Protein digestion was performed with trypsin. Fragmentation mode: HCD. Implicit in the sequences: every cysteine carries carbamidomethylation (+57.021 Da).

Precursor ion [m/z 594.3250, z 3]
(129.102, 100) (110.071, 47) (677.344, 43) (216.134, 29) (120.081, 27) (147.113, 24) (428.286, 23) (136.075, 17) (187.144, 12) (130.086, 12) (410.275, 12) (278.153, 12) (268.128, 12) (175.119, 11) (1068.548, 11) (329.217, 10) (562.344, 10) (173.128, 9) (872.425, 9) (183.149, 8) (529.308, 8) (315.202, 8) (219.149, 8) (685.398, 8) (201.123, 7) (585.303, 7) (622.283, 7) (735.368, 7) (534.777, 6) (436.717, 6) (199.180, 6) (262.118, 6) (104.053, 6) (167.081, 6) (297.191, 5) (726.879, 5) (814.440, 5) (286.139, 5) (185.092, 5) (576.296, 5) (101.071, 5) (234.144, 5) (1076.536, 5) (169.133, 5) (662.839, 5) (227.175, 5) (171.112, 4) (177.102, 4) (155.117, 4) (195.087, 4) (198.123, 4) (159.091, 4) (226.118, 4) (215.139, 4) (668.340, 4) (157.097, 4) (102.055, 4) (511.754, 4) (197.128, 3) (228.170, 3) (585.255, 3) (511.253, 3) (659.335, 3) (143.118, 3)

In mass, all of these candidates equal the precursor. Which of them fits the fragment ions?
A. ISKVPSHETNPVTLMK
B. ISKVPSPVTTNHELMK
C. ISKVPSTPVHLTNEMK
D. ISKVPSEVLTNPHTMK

C (ISKVPSTPVHLTNEMK). Totals of matched b and y ions: 8 for A, 10 for B, 14 for C and 8 for D.

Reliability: confident
Peaks accounted for: 147.113 y1; 278.153 y2; 622.283 y5; 735.368 y6; 872.425 y7; 436.717 y7++; 1068.548 y9; 534.777 y9++; 585.303 y10++; 677.344 y12++; 726.879 y13++; 201.123 b2; 329.217 b3; 428.286 b4; 129.102 y1-H2O; 130.086 y1-NH3; 576.296 y10-H2O++; 668.340 y12-H2O++; 410.275 b4-H2O; 173.128 a2; 157.097 PS-CO internal; 167.081 PS-H2O internal; 169.133 VP-CO internal; 185.092 PS internal; 187.144 LT-CO internal; 197.128 VP internal; 198.123 SK-H2O internal; 215.139 LT internal; 216.134 SK internal; 228.170 KV internal; 268.128 PST-H2O internal; 286.139 PST internal; 297.191 SKV-H2O internal; 315.202 SKV internal; 102.055 Imm-E; 104.053 Imm-M; 110.071 Imm-H